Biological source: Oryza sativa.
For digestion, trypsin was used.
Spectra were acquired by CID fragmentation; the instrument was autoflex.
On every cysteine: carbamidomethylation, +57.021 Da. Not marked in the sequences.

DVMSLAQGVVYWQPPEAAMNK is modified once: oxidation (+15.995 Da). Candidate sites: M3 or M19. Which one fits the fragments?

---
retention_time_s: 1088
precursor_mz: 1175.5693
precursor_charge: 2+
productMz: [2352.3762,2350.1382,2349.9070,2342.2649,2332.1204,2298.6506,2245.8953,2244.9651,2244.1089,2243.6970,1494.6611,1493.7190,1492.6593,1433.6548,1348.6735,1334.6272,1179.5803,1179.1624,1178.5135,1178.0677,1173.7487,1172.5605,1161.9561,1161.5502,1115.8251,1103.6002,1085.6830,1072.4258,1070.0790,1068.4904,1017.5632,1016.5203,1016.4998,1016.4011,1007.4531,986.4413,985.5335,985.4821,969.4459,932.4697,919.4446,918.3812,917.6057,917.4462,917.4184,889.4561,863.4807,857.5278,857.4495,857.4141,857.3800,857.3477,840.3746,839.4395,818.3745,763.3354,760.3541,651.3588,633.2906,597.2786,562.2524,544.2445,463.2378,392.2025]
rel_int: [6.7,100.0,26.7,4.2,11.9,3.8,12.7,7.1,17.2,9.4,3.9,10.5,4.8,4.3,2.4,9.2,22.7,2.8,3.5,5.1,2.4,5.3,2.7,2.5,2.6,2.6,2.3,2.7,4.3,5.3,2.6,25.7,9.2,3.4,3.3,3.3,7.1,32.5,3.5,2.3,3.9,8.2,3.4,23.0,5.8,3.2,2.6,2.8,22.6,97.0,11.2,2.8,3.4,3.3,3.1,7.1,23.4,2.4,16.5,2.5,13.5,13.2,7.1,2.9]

Position of the modification: M3. Written out: DVM(+15.99)SLAQGVVYWQPPEAAMNK. y7 at 760.3541, y8 at 857.4141 and y9 at 985.4821: consistent with M3, not with M19.

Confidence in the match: 99%
Assignments: 392.2025: y3, 463.2378: y4, 544.2445: b5-H2O, 562.2524: b5, 633.2906: b6, 760.3541: y7, 818.3745: b8, 857.4141: y8, 917.4462: b9, 985.4821: y9, 1016.4998: b10, 1161.5502: b11-H2O, 1179.5803: b11, 1334.6272: y11, 1493.7190: b13, 2350.1382: precursor